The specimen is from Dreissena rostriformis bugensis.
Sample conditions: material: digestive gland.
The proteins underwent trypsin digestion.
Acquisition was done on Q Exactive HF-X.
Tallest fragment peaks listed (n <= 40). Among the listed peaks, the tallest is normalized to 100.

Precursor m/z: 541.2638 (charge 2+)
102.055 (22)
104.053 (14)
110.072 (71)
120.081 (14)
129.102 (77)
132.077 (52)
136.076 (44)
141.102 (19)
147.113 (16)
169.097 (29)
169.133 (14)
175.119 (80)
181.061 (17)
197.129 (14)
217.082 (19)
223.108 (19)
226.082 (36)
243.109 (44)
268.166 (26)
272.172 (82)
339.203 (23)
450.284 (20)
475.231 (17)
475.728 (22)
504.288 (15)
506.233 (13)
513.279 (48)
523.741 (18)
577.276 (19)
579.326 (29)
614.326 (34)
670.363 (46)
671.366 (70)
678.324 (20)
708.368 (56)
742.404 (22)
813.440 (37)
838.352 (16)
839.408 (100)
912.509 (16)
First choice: NQMEEFKR, 0.90
Modified residues: none
Formula: C45H72N14O15S
Calculated monoisotopic mass: 1080.5022 Da
Precursor error: +10.0 ppm
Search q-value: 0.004
Protein: Catalase (DPMN_042143, A0A9D4HWP6)
Protein positions: 9-16
Residues whose order the peaks leave open: N1-Q2, F6-K7
Fragment ions:
102.055: immonium E
104.053: immonium M
120.081: immonium F
175.119: y1
226.082: b2-17
243.109: b2
450.284: y3
475.231: y7-18^2+
475.728: y7-17^2+
579.326: y4
708.368: y5
839.408: y6